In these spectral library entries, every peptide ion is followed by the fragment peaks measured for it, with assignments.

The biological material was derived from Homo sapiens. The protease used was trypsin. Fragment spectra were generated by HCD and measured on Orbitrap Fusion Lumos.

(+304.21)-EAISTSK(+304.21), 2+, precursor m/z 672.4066
173.150(19)
174.153(20)
178.407(494)
178.413(74)
179.170(23)
199.788(14)
230.170(263)
232.177(66)
233.180(134)
248.193(18)
305.214(151) [cleaved tag]
388.288(55)
406.263(88) [a1]
434.257(463) [b1]
451.320(224) [y1]
477.300(58) [a2]
484.282(16)
505.294(538) [b2]
538.352(288) [y2]
565.296(26)
569.305(13)
572.313(15)
590.383(126) [a3]
609.390(21)
618.339(15)
618.378(594) [b3]
622.338(13)
639.400(255) [y3]
650.393(30)
663.400(124) [parent-H2O(2+)]
677.416(25) [a4]
678.379(13)
681.389(17)
684.399(13)
687.399(24) [b4-H2O]
690.409(12)
705.411(278) [b4]
708.421(31) [y4-H2O]
726.432(685) [y4]
744.421(15)
749.417(18)
750.415(29)
754.430(15)
755.434(22)
762.430(20)
778.461(26) [a5]
788.447(73) [b5-H2O]
806.458(174) [b5]
839.516(243) [y5]
849.460(15)
857.464(17)
865.496(18) [a6]
875.478(54) [b6-H2O]
879.458(16)
884.474(15)
885.475(17)
892.544(17) [y6-H2O]
893.489(150) [b6]
910.552(375) [y6]
911.499(87)
929.644(14)
950.492(16)
951.488(18)
957.514(16)
958.519(20)
1010.527(12)
1021.588(18)
1023.532(18)
1031.554(17)
1033.567(27)
1039.594(167)
1093.613(12)
1096.625(25)
1110.637(23)
1111.628(99)
1114.638(178)
1139.637(21)
1146.643(22)
1147.642(25)
1152.656(28)
1153.650(30)
1156.649(14)
1158.660(26)
1163.661(19)
1164.655(58)
1165.647(84)
1168.661(37)
1169.662(48)
1170.668(87)
1181.674(259)
1182.667(896)
1183.665(981)
1186.675(602)
1187.678(666)
1188.682(1000)
1209.664(18)
1212.662(27)
1215.683(18)
1216.671(12)
1217.680(28)
Match confidence: confident